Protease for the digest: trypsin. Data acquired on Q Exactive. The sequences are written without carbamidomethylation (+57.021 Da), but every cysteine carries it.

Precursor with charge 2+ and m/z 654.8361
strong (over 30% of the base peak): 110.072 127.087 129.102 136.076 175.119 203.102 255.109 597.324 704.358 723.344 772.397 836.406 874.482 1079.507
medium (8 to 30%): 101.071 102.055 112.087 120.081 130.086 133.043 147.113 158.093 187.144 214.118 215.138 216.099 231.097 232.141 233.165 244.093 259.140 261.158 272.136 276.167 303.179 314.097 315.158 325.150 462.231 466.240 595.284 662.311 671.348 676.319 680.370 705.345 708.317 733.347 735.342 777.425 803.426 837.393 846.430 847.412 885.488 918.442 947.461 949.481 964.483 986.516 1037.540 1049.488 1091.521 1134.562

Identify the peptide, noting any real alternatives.
#1 DRYPPPPPVDR | 0.99

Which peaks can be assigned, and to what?
m/z 112.087: R-NH3 immonium
m/z 136.076: Y immonium
m/z 158.093: y1-NH3
m/z 175.119: y1
m/z 255.109: b2-NH3
m/z 272.136: b2
m/z 315.158: b5++
m/z 597.324: y10++
m/z 680.370: y6
m/z 777.425: y7
m/z 874.482: y8
m/z 1037.540: y9
m/z 1134.562: b10